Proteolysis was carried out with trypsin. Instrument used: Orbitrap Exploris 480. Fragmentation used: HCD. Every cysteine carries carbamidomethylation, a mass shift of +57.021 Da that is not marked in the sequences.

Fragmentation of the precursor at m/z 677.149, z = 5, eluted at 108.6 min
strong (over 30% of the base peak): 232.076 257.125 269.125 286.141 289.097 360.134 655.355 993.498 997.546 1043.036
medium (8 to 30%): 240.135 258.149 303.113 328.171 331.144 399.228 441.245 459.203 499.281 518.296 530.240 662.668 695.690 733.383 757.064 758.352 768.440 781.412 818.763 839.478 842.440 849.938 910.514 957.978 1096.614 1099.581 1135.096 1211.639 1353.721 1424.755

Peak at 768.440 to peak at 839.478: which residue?
The gap comes to 71.038. The residue that fits is alanine (A), residue mass 71.037.

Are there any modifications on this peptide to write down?
Negative.

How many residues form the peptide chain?
It has 34 residues.

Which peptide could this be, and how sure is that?
ADVIGACAVAGQALVASEHHAAADVSAALHTLER
Chance of being right: 99%

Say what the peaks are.
internal-AC 232.076; internal-AGQ 257.125; a3 258.149; b3 286.141; internal-GAC 289.097; internal-ACA 303.113; internal-CAV 331.144; internal-GACA 360.134; b4 399.228; y9 2+ 499.281; y4 518.296; y5 655.355; y19 3+ 662.668; y20 3+ 695.690; y21 3+ 733.383; y22 3+ 757.064; b8 758.352; y6 768.440; y15 2+ 781.412; y24 3+ 818.763; y7 839.478; y25 3+ 842.440; y16 2+ 849.938; y8 910.514; y18 2+ 957.978; y19 2+ 993.498; y9 997.546; y20 2+ 1043.036; y10 1096.614; y21 2+ 1099.581; y22 2+ 1135.096; y11 1211.639; y13 1353.721; y14 1424.755

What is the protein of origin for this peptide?
Spectrin alpha chain (A0A8R2C711), residues 418 to 451; it is shared, with other genes numbering 4.